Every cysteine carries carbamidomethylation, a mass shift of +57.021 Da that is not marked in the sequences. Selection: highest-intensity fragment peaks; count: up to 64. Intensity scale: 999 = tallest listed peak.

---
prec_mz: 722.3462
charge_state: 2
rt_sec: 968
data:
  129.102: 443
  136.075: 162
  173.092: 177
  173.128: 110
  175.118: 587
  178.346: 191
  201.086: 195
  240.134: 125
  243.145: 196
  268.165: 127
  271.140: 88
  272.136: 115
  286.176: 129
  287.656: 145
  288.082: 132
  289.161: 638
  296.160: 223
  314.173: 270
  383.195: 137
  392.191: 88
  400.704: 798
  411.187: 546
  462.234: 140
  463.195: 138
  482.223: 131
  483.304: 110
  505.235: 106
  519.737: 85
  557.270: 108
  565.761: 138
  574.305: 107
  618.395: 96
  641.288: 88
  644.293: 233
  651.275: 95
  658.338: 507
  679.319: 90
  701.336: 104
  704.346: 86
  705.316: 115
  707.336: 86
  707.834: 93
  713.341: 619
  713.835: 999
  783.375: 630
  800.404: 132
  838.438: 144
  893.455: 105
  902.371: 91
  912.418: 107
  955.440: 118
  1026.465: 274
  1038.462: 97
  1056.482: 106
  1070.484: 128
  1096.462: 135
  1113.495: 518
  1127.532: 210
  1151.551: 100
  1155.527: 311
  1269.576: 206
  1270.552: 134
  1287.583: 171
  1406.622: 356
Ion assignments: 173.092 -> a2 | 175.118 -> y1 | 201.086 -> b2 | 272.136 -> y2-NH3 | 286.176 -> a3 | 289.161 -> y2 | 296.160 -> b3-H2O | 314.173 -> b3 | 383.195 -> b4-H2O | 392.191 -> y6-NH3 2+ | 400.704 -> y6 2+ | 505.235 -> b9-NH3 2+ | 557.270 -> y4-NH3 | 565.761 -> y9 2+ | 574.305 -> y4 | 644.293 -> b6 | 713.341 -> parent-H2O 2+ | 713.835 -> parent-NH3 2+ | 783.375 -> y6-NH3 | 800.404 -> y6 | 912.418 -> y7-NH3 | 1026.465 -> b9 | 1113.495 -> y9-NH3 | 1127.532 -> a10 | 1155.527 -> b10 | 1269.576 -> b11
Best candidate: (+42.01)-ASISNEPERENR
Estimated probability: 0.99
Formula: C57H94N20O24; Calculated monoisotopic mass: 1442.6750 Da; Intensity explained: 58%; Cleavages seen: 7 of 11; Measured neutral mass: 1442.678 Da; Order not shown by the fragments: A1-S2, S4-E6, P7-E8

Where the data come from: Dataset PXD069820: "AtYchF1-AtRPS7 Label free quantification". The sample was sourced from Arabidopsis thaliana. Label-free proteomics of Arabidopsis seedlings overexpressing AtYchF1 or AtRPS7 in their respective knockdown mutant backgrounds. Lines expressing interaction-deficient mutant forms are included to assess the functional significance of the YchF1–RPS7 interaction, with Columbia wild type as a control. The sample: material: whole seedlings; time: 11 days old. Protease used: trypsin. Setup: Orbitrap Fusion Lumos, HCD.